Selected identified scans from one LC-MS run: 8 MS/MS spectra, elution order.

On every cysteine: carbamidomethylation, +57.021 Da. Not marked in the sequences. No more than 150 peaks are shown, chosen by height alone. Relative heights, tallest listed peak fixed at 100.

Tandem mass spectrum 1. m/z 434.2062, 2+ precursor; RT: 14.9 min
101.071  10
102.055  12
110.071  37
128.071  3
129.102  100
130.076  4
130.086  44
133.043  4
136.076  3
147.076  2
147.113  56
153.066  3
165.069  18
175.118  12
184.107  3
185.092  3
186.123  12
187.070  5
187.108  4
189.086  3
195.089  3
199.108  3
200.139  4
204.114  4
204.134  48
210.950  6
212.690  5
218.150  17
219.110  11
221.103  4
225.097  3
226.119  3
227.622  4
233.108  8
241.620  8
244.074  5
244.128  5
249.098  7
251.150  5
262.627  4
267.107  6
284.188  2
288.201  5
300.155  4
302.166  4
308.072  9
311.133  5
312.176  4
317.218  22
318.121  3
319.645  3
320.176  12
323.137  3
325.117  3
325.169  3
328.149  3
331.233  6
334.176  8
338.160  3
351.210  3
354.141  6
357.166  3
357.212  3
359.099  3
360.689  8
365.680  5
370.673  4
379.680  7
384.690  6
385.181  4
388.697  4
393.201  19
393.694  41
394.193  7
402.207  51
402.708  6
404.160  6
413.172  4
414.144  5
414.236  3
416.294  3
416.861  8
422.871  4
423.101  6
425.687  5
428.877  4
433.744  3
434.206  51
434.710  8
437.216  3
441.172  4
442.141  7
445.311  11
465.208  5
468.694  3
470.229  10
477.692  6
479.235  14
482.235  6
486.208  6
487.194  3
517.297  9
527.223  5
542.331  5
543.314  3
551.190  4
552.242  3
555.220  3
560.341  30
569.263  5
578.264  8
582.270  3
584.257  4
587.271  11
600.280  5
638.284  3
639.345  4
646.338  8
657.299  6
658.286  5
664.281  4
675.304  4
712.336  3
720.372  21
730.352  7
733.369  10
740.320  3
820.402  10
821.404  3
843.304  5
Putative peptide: M(+15.99)CDKLGK (confidence 0.99)
PTMs: oxidation on M1 | Bond coverage: 6 of 6 | Species: Mus musculus
Annotated peaks: 129.102 y1-H2O; 130.086 y1-NH3; 133.043 immonium C(cam); 147.113 y1; 186.123 y2-H2O; 187.108 y2-NH3; 204.134 y2; 244.074 b2-CH4SO; 308.072 b2; 317.218 y3; 357.212 internal-DKL; 359.099 b3-CH4SO; 360.689 y6 2+; 402.207 p-CH4SO 2+; 402.708 p-CH4SO 2+ isotope; 404.160 internal-CDK; 414.236 internal-DKLG; 423.101 b3; 425.687 p-NH3 2+; 434.206 p 2+; 434.710 p 2+ isotope; 445.311 y4; 487.194 b4-CH4SO; 542.331 y5-H2O; 543.314 y5-NH3; 551.190 b4; 560.341 y5; 600.280 b5-CH4SO; 657.299 b6-CH4SO; 664.281 b5; 720.372 y6
Looks chimeric with: KSEHSSEGELAK, charge 3, m/z 434.55; its peaks: 218.150 y2; 331.233 y3; 482.235 b4; 517.297 y5; 569.263 b5; 646.338 y6; 733.369 y7; 820.402 y8

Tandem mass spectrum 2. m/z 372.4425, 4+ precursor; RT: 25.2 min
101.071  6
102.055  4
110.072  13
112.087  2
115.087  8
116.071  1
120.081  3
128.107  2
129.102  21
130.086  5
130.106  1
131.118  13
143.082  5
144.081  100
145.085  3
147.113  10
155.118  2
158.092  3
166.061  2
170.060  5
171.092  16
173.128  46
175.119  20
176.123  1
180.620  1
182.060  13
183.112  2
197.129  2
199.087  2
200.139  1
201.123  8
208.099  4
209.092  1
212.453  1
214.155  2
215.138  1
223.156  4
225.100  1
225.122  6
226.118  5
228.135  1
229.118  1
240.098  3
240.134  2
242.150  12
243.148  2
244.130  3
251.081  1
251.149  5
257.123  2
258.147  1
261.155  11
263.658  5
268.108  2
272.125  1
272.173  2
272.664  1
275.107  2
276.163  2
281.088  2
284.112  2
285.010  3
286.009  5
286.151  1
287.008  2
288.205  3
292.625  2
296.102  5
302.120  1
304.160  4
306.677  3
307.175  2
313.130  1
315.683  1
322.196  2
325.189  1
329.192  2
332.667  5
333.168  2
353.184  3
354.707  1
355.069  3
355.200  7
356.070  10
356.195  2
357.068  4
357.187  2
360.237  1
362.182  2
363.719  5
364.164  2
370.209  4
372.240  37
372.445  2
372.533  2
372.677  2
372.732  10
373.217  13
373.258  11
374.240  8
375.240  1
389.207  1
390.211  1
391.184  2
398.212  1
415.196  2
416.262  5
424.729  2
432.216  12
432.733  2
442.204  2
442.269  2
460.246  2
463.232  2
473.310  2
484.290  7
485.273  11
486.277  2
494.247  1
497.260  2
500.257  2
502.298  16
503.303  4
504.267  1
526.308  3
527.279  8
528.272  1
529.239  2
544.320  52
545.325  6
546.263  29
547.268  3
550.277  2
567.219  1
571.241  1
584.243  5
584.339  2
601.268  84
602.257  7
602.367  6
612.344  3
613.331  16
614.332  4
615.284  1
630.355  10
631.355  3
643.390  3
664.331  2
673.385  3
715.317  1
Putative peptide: HIETSAALHHNTR (confidence 0.90)
PTMs: none | Bond coverage: 7 of 12 | Species: Mus musculus
Annotated peaks: 102.055 immonium E; 110.072 immonium H; 112.087 immonium R-NH3; 158.092 y1-NH3; 175.119 y1; 176.123 y1 isotope; 223.156 a2; 251.149 b2; 276.163 y2; 332.667 y5 2+; 333.168 y5 2+ isotope; 362.182 b3-H2O; 372.445 p 4+; 389.207 y6 2+; 424.729 y7 2+; 460.246 y8 2+; 463.232 b4-H2O; 664.331 y5
Looks chimeric with: AAVQLNK, charge 2, m/z 372.22; its peaks: 143.082 b2; 147.113 y1; 242.150 b3; 261.155 y2; 370.209 b4; 374.240 y3; 502.298 y4

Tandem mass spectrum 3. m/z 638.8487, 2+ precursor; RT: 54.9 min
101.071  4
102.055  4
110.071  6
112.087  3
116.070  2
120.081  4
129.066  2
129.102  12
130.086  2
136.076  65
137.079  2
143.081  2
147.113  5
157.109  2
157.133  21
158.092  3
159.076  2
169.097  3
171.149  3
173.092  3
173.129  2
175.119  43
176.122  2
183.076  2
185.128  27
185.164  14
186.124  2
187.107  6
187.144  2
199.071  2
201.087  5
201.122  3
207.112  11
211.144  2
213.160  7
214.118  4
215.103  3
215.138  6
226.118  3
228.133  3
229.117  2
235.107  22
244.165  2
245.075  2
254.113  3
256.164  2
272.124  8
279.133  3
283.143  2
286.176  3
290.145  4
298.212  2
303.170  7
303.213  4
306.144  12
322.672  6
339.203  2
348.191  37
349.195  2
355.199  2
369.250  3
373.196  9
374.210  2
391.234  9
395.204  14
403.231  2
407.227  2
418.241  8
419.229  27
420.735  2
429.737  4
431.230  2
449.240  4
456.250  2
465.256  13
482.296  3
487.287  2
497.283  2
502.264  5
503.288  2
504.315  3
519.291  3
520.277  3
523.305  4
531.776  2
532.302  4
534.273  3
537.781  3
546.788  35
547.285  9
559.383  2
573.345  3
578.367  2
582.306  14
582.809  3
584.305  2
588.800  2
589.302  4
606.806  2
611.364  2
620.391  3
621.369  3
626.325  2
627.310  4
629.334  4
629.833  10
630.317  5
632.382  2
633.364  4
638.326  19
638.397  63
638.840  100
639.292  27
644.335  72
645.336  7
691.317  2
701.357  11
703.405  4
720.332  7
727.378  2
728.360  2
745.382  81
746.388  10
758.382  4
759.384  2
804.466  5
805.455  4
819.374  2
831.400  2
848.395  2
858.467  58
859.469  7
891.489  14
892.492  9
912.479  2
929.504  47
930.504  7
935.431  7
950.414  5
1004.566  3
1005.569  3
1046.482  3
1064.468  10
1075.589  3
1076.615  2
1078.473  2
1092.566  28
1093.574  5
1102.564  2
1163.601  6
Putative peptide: LAYAITPEKDR (confidence 0.99)
PTMs: none | Bond coverage: 9 of 10 | Species: Mus musculus
Annotated peaks: 102.055 immonium E; 112.087 immonium R-NH3; 136.076 immonium Y; 137.079 immonium Y isotope; 157.109 y1-H2O; 157.133 a2; 158.092 y1-NH3; 175.119 y1; 176.122 y1 isotope; 185.128 b2; 187.144 internal-IT-CO; 207.112 internal-AY-CO; 215.138 internal-IT; 235.107 internal-AY; 286.176 internal-AIT; 290.145 y2; 306.144 internal-AYA; 322.672 y5 2+; 348.191 b3; 349.195 b3 isotope; 355.199 internal-PEK; 373.196 y6 2+; 391.234 a4; 418.241 y3; 419.229 b4; 420.735 y7-H2O 2+; 429.737 y7 2+; 449.240 internal-YAIT; 456.250 y8-H2O 2+; 465.256 y8 2+; 537.781 y9-H2O 2+; 546.788 y9 2+; 547.285 y9 2+ isotope; 582.306 y10 2+; 582.809 y10 2+ isotope; 626.325 y5-H2O; 627.310 y5-NH3; 633.364 b6; 644.335 y5; 645.336 y5 isotope; 727.378 y6-H2O; 728.360 y6-NH3; 745.382 y6; 746.388 y6 isotope; 858.467 y7; 859.469 y7 isotope; 912.479 y8-NH3; 929.504 y8; 930.504 y8 isotope; 1092.566 y9; 1093.574 y9 isotope; 1163.601 y10

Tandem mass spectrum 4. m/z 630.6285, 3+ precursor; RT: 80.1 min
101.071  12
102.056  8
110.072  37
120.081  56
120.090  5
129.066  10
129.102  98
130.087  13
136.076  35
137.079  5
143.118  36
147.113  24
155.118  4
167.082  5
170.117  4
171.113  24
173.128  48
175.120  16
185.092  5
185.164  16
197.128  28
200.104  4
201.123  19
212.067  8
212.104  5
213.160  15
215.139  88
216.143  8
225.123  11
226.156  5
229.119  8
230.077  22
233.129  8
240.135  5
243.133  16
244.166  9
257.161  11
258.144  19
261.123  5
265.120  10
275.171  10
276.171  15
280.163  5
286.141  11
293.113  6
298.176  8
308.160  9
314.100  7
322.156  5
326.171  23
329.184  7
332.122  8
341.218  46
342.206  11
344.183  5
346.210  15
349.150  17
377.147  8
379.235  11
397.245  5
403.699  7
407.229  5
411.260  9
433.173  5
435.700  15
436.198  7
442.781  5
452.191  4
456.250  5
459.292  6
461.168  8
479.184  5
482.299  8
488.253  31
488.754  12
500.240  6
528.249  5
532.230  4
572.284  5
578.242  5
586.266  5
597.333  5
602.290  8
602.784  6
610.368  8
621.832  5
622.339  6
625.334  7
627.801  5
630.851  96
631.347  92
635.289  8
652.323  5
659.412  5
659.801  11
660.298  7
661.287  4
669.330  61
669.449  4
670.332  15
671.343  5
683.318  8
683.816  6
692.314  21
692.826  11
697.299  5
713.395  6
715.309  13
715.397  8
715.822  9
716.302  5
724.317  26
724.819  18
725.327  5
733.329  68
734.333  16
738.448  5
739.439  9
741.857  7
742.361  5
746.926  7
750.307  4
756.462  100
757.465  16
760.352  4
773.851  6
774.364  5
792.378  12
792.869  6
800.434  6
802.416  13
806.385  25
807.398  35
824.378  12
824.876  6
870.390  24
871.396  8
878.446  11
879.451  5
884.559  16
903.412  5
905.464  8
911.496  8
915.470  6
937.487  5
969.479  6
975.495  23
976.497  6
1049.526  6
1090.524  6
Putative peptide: EITVEDSFVHPANEM(+15.99)R (confidence 0.99)
PTMs: oxidation on M15 | Bond coverage: 12 of 15 | Species: Mus musculus
Annotated peaks: 102.056 a1; 110.072 immonium H; 120.081 immonium F; 175.120 y1; 215.139 a2; 216.143 a2 isotope; 225.123 b2-H2O; 243.133 b2; 322.156 y2; 326.171 b3-H2O; 344.183 b3; 403.699 y7-CH4SO 2+; 435.700 y7 2+; 572.284 b5; 602.290 y10 2+; 627.801 b11 2+; 659.801 y11 2+; 660.298 y11 2+ isotope; 669.330 y6-CH4SO; 670.332 y6-CH4SO isotope; 715.309 y6-H2O; 716.302 y6-NH3; 724.317 y12 2+; 724.819 y12 2+ isotope; 725.327 y12 2+ 2nd isotope; 733.329 y6; 734.333 y6 isotope; 741.857 y13-CH4SO 2+; 742.361 y13-CH4SO 2+ isotope; 773.851 y13 2+; 774.364 b7; 792.378 y14-CH4SO 2+; 824.378 y14 2+; 824.876 y14 2+ isotope; 870.390 y7; 871.396 y7 isotope; 903.412 b8-H2O; 905.464 y8-CH4SO; 969.479 y8

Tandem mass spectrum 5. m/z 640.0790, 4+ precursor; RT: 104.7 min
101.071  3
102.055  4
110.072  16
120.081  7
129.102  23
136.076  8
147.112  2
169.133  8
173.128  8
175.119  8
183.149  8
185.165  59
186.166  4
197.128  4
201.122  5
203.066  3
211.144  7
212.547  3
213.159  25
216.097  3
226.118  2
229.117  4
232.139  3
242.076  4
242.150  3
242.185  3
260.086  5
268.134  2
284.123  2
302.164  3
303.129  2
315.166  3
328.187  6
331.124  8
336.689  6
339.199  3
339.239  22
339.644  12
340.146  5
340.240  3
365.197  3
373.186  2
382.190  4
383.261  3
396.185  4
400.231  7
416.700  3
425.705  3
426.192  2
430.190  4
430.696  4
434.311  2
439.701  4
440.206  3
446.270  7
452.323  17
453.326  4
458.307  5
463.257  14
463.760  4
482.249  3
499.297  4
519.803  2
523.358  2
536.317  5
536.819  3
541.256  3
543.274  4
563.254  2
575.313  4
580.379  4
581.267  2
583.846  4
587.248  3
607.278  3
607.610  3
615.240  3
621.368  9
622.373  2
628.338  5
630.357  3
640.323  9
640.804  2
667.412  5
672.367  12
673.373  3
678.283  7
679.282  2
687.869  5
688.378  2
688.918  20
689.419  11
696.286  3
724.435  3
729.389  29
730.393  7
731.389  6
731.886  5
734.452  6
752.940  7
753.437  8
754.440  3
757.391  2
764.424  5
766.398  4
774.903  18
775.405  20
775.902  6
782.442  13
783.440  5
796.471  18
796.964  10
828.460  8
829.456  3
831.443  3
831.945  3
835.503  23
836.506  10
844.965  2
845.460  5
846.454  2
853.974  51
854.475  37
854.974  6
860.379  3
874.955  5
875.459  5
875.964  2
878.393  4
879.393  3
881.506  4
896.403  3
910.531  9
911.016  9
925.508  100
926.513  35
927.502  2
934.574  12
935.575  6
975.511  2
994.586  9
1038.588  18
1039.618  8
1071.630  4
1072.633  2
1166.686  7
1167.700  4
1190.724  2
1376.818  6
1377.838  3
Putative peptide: EGKEHDLSISSDSTHVTLYGLLR (confidence 0.99)
PTMs: none | Bond coverage: 15 of 22 | Species: Mus musculus
Annotated peaks: 102.055 a1; 110.072 immonium H; 136.076 immonium Y; 175.119 y1; 315.166 b3; 339.644 b6-H2O 2+; 340.146 b6-H2O 2+ isotope; 396.185 b7-H2O 2+; 426.192 b4-H2O; 439.701 b8-H2O 2+; 440.206 b8-H2O 2+ isotope; 458.307 y4; 536.317 y9 2+; 536.819 y9 2+ isotope; 563.254 b5-H2O; 581.267 b5; 621.368 y5; 622.373 y5 isotope; 630.357 y11 2+; 678.283 b6-H2O; 679.282 b6-H2O isotope; 687.869 y12 2+; 696.286 b6; 734.452 y6; 766.398 y14-NH3 2+; 774.903 y14 2+; 775.405 y14 2+ isotope; 775.902 y14 2+ 2nd isotope; 831.443 y15 2+; 831.945 y15 2+ isotope; 835.503 y7; 836.506 y7 isotope; 874.955 y16 2+; 875.459 y16 2+ isotope; 875.964 y16 2+ 2nd isotope; 878.393 b8-H2O; 879.393 b8-H2O isotope; 896.403 b8; 934.574 y8; 935.575 y8 isotope; 1071.630 y9; 1072.633 y9 isotope
Looks chimeric with: VLDSGAPIKIPVGPETLGR, charge 3, m/z 640.37; its peaks: 213.159 b2; 232.139 y2; 328.187 b3; 446.270 y4; 543.274 b6; 575.313 y5; 672.367 y6; 729.389 y7; 828.460 y8; 881.506 b9; 925.508 y9; 994.586 b10; 1038.588 y10; 1166.686 y11; 1376.818 y13

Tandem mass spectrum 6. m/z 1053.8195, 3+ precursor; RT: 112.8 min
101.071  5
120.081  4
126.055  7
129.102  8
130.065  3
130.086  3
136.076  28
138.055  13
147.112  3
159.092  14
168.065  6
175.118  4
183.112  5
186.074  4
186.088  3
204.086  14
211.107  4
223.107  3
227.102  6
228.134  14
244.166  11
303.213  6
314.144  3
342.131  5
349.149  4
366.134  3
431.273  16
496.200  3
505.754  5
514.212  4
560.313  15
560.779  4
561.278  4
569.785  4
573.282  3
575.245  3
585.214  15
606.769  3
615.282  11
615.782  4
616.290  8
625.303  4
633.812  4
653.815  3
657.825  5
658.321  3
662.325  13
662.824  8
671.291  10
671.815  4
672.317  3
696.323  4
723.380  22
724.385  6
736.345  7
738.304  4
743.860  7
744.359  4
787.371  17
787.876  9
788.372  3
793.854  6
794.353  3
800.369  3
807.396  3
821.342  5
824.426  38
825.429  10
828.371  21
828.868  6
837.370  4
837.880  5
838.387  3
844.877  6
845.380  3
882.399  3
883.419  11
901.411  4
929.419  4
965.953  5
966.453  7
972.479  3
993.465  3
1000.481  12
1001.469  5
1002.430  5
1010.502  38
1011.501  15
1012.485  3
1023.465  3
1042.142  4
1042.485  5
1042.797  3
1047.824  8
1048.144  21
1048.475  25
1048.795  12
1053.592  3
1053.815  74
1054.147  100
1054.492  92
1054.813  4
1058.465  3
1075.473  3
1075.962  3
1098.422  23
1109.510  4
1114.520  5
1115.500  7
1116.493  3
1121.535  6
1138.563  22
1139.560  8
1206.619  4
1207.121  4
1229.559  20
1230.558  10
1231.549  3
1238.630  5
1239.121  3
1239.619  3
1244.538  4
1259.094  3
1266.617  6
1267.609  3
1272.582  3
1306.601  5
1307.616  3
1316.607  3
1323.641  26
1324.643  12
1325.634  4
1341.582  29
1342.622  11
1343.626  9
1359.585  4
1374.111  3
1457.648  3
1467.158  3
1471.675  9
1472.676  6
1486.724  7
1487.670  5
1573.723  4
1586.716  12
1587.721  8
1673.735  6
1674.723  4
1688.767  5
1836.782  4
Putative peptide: LNWDDRTVNDLEDSYGQQWTYEQRK (confidence 0.99)
PTMs: none | Bond coverage: 20 of 24 | Species: Mus musculus
Annotated peaks: 101.071 immonium Q; 129.102 y1-H2O; 130.086 y1-NH3; 136.076 immonium Y; 147.112 y1; 159.092 immonium W; 186.088 internal-GQ; 211.107 b2-NH3; 228.134 b2; 303.213 y2; 314.144 internal-GQQ; 349.149 internal-YGQ; 431.273 y3; 505.754 y7 2+; 560.313 y4; 560.779 y8-H2O 2+; 561.278 y8-H2O 2+ isotope; 569.785 y8 2+; 606.769 b10-NH3 2+; 615.282 b10 2+; 615.782 b10 2+ isotope; 625.303 y9-NH3 2+; 633.812 y9 2+; 653.815 y10-NH3 2+; 662.325 y10 2+; 662.824 y10 2+ isotope; 671.815 b11 2+; 672.317 b11 2+ isotope; 723.380 y5; 724.385 y5 isotope; 736.345 b12 2+; 743.860 y11 2+; 744.359 y11 2+ isotope; 787.371 y12 2+; 787.876 y12 2+ isotope; 788.372 y12 2+ 2nd isotope; 793.854 b13 2+; 794.353 b13 2+ isotope; 800.369 b6; 807.396 y6-NH3; 824.426 y6; 825.429 y6 isotope; 828.371 b14-H2O 2+; 828.868 b14-H2O 2+ isotope; 837.370 b14 2+; 844.877 y13 2+; 845.380 y13 2+ isotope; 883.419 b7-H2O; 901.411 b7; 965.953 y15 2+; 966.453 y15 2+ isotope; 993.465 y7-NH3; 1000.481 b8; 1002.430 b17-H2O 2+; 1010.502 y7; 1011.501 y7 isotope; 1023.465 y16 2+; 1047.824 p-H2O 3+; 1048.144 p-NH3 3+; 1048.475 p-NH3 3+ isotope; 1053.815 p 3+; 1054.147 p 3+ isotope; 1075.473 b18 2+; 1114.520 b9; 1121.535 y8-NH3; 1138.563 y8; 1139.560 y8 isotope; 1229.559 b10; 1230.558 b10 isotope; 1266.617 y9; 1306.601 y10-NH3; 1323.641 y10; 1324.643 y10 isotope; 1342.622 b11; 1343.626 b11 isotope; 1457.648 y23-H2O 2+; 1471.675 b12; 1472.676 b12 isotope; 1486.724 y11; 1573.723 y12; 1586.716 b13; 1587.721 b13 isotope; 1673.735 b14; 1688.767 y13; 1836.782 b15
Looks chimeric with: SKIEDYFPEYANYTVPEDATPDAGEDPK, charge 3, m/z 1054.48; its peaks: 244.166 y2; 573.282 b5; 616.290 y6; 929.419 y9; 1109.510 b9; 1272.582 b10; 1341.582 y13

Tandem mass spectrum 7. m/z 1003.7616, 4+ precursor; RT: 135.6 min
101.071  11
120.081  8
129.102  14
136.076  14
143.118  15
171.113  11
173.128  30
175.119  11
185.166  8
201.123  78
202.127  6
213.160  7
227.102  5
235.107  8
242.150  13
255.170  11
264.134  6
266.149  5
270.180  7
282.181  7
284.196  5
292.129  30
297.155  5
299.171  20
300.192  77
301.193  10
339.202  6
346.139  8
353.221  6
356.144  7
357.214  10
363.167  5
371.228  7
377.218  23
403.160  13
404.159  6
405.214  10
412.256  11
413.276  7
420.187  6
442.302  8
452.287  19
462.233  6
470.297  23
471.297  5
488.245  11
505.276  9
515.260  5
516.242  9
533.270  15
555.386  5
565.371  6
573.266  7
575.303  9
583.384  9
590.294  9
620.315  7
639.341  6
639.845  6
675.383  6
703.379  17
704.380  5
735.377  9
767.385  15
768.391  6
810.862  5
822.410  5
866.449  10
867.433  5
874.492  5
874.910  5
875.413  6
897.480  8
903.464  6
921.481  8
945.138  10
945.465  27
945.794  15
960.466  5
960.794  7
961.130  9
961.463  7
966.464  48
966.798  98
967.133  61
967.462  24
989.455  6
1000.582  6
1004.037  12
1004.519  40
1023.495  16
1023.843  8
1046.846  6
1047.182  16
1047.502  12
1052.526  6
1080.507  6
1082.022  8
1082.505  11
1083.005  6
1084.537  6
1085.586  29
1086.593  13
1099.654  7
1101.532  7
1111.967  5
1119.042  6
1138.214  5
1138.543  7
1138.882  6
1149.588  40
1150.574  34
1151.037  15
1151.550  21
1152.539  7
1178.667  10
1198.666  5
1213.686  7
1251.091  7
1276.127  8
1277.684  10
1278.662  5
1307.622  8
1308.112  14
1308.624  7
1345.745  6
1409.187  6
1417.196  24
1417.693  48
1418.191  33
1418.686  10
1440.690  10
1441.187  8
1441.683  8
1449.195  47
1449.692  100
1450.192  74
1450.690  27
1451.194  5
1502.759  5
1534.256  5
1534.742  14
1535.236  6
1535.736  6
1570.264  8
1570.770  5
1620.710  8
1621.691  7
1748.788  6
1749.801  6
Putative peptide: SLVIGLQYAGIPSVNSLHSVYNFCDKPWVFAQM(+15.99)VR (confidence 0.99)
PTMs: oxidation on M33 | Bond coverage: 17 of 34 | Species: Mus musculus
Annotated peaks: 101.071 immonium Q; 120.081 immonium F; 136.076 immonium Y; 173.128 a2; 175.119 y1; 201.123 b2; 202.127 b2 isotope; 242.150 internal-AGI; 270.180 internal-VIG; 282.181 b3-H2O; 284.196 internal-IGL; 292.129 internal-YAG; 299.171 internal-GLQ; 300.192 b3; 301.193 b3 isotope; 339.202 internal-AGIP; 363.167 internal-QYA; 404.159 internal-CDK; 405.214 internal-LQY; 412.256 internal-IGLQ; 413.276 b4; 420.187 internal-QYAG; 442.302 a5; 452.287 b5-H2O; 462.233 internal-GLQY; 470.297 b5; 471.297 b5 isotope; 555.386 a6; 565.371 b6-H2O; 575.303 y9 2+; 583.384 b6; 620.315 y5; 639.341 y10 2+; 639.845 y10 2+ isotope; 767.385 y6; 768.391 y6 isotope; 866.449 y7; 874.492 b8; 966.464 y24 3+; 966.798 y24 3+ isotope; 967.133 y24 3+ 2nd isotope; 967.462 y24 3+ 3rd isotope; 1046.846 y27 3+; 1047.182 y27 3+ isotope; 1052.526 y8; 1082.022 y17 2+; 1085.586 y9-CH4SO; 1086.593 y9-CH4SO isotope; 1149.588 y9; 1213.686 y10-CH4SO; 1277.684 y10; 1307.622 y21 2+; 1417.196 y24-CH4SO 2+; 1417.693 y24-CH4SO 2+ isotope; 1418.191 y24-CH4SO 2+ 2nd isotope; 1418.686 y24-CH4SO 2+ 3rd isotope; 1440.690 y24-NH3 2+; 1441.187 y24-NH3 2+ isotope; 1441.683 y24-NH3 2+ 2nd isotope; 1449.195 y24 2+; 1449.692 y24 2+ isotope; 1450.192 y24 2+ 2nd isotope; 1450.690 y24 2+ 3rd isotope; 1534.256 y26 2+; 1534.742 y12-H2O; 1535.736 y12-H2O isotope

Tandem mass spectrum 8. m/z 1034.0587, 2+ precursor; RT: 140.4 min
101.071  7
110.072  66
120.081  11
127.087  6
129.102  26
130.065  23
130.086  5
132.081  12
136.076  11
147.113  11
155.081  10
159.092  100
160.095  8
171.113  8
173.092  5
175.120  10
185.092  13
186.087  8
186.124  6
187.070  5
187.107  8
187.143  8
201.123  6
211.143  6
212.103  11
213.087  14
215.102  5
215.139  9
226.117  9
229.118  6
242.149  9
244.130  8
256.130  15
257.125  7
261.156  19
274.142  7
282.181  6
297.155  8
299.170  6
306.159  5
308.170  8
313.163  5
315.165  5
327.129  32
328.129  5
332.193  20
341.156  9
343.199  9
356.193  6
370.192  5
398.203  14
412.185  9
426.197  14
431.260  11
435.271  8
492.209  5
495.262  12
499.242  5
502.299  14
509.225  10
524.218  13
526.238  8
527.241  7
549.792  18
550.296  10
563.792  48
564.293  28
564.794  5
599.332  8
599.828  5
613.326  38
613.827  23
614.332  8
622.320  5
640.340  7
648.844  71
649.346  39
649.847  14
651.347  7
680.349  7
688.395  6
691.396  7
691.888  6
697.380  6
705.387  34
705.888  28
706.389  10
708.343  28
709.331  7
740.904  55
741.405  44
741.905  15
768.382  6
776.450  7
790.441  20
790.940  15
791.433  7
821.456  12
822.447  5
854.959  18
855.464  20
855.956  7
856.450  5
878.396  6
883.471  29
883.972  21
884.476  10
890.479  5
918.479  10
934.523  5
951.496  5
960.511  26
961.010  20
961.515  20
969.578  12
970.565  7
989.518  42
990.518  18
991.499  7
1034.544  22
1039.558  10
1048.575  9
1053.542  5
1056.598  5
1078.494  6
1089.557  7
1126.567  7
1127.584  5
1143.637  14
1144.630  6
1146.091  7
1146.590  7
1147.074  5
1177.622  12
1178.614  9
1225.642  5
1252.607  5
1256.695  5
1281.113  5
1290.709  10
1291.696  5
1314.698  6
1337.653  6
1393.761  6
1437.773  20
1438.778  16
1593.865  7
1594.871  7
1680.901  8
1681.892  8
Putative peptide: TTALSGVFLENLGITDFIR (confidence 0.90)
PTMs: none | Bond coverage: 11 of 18 | Species: Mus musculus
Annotated peaks: 120.081 immonium F; 175.120 y1; 185.092 b2-H2O; 256.130 b3-H2O; 274.142 b3; 435.271 y3; 651.347 y5; 821.456 y7; 1048.575 y9; 1177.622 y10; 1290.709 y11; 1437.773 y12; 1438.778 y12 isotope; 1593.865 y14; 1594.871 y14 isotope; 1680.901 y15; 1681.892 y15 isotope

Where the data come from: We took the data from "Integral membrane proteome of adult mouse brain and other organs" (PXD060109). Species of origin: Mus musculus. Experimental condition: genotype: wild type; material: forebrain; extract: integral membrane fraction (carbonate-extracted); time: adult. Proteins were digested with trypsin.